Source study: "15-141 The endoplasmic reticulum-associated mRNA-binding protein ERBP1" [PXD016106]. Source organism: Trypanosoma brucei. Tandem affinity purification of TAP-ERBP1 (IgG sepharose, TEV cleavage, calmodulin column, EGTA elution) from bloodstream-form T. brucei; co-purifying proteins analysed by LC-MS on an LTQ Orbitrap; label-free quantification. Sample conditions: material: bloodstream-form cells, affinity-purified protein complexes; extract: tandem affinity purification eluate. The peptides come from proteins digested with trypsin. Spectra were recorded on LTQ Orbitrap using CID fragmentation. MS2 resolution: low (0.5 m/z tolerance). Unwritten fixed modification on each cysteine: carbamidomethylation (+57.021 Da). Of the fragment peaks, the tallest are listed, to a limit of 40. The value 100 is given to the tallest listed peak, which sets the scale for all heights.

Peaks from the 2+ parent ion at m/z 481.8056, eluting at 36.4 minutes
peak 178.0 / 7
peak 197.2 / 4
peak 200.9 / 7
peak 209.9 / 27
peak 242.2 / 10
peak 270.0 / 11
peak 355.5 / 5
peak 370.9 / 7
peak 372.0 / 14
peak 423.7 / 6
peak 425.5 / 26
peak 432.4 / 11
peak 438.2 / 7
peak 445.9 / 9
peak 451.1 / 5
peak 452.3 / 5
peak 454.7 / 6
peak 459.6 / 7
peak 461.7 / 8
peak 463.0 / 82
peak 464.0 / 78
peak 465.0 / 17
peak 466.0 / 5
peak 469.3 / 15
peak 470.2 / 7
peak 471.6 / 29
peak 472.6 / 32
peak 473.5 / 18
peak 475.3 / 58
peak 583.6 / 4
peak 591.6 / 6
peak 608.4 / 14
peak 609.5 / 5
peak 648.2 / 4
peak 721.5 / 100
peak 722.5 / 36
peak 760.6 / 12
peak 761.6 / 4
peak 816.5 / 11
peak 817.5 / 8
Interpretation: LKINYALK
ID confidence: 0.99
Elemental formula: C46H79N11O11 | Precursor error: +0.6 ppm | Matched intensity: 35% | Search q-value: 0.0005 | From protein: Uncharacterized protein (Tb10.61.3130, Q388M0) | Location: 526-533 | Protein's organism: Trypanosoma brucei | Observed mass: 961.597 Da | Order taken from the database: Y5-L7
Labelled peaks:
peak 178.0 / 7 "unassigned"
peak 197.2 / 4 "unassigned"
peak 200.9 / 7 "unassigned"
peak 209.9 / 27 "unassigned"
peak 242.2 / 10 "b_2"
peak 270.0 / 11 "unassigned"
peak 355.5 / 5 "unassigned"
peak 370.9 / 7 "unassigned"
peak 372.0 / 14 "unassigned"
peak 423.7 / 6 "unassigned"
peak 425.5 / 26 "y_7++"
peak 432.4 / 11 "unassigned"
peak 438.2 / 7 "unassigned"
peak 445.9 / 9 "unassigned"
peak 451.1 / 5 "unassigned"
peak 452.3 / 5 "b_4-NH3"
peak 454.7 / 6 "unassigned"
peak 459.6 / 7 "unassigned"
peak 461.7 / 8 "unassigned"
peak 463.0 / 82 "unassigned"
peak 464.0 / 78 "unassigned"
peak 465.0 / 17 "unassigned"
peak 466.0 / 5 "unassigned"
peak 469.3 / 15 "b_4"
peak 470.2 / 7 "unassigned"
peak 471.6 / 29 "unassigned"
peak 472.6 / 32 "p-H2O++"
peak 473.5 / 18 "unassigned"
peak 475.3 / 58 "unassigned"
peak 583.6 / 4 "unassigned"
peak 591.6 / 6 "unassigned"
peak 608.4 / 14 "y_5"
peak 609.5 / 5 "y_5 M+1"
peak 648.2 / 4 "unassigned"
peak 721.5 / 100 "y_6"
peak 722.5 / 36 "y_6 M+1"
peak 760.6 / 12 "unassigned"
peak 761.6 / 4 "unassigned"
peak 816.5 / 11 "b_7"
peak 817.5 / 8 "unassigned"